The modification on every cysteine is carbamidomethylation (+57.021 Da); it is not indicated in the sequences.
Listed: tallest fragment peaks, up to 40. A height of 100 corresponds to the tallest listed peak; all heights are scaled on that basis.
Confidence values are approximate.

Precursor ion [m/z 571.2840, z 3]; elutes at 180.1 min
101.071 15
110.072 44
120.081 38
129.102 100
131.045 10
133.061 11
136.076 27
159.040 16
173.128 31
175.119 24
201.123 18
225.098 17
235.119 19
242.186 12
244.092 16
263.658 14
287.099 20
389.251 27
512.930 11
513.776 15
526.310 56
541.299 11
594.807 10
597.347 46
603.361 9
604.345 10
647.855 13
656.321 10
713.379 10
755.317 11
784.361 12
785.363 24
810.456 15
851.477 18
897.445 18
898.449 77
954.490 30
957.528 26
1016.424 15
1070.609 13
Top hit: (carb)-DQMSHLFNVAHTLR
Estimated probability: 99%
Mods: carbamylation on the N-terminus
Chemical formula: C73H114N24O22S
Precursor mass error: +2.4 ppm
Bonds covered: 12 of 13
Protein: Multifunctional protein CAD (CAD, P27708)
Location: 1935-1948
Peak assignments:
* 175.119 = y1
* 389.251 = y3
* 526.310 = y4
* 263.658 = y4^2+
* 597.347 = y5
* 810.456 = y7
* 957.528 = y8
* 1070.609 = y9
* 604.345 = y10^2+
* 647.855 = y11^2+
* 713.379 = y12^2+
* 159.040 = b1
* 287.099 = b2
* 755.317 = b6
* 1016.424 = b8
* 131.045 = a1
* 225.098 = internal SH
* 101.071 = immonium Q
* 110.072 = immonium H
* 120.081 = immonium F

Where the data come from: Biological source: Homo sapiens. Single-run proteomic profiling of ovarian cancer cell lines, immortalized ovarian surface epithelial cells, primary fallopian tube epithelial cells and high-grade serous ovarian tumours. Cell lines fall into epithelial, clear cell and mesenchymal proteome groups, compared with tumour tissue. Sample details: material: cell line; strain: SNU119. Proteolysis: trypsin. Fragment ions were generated by HCD.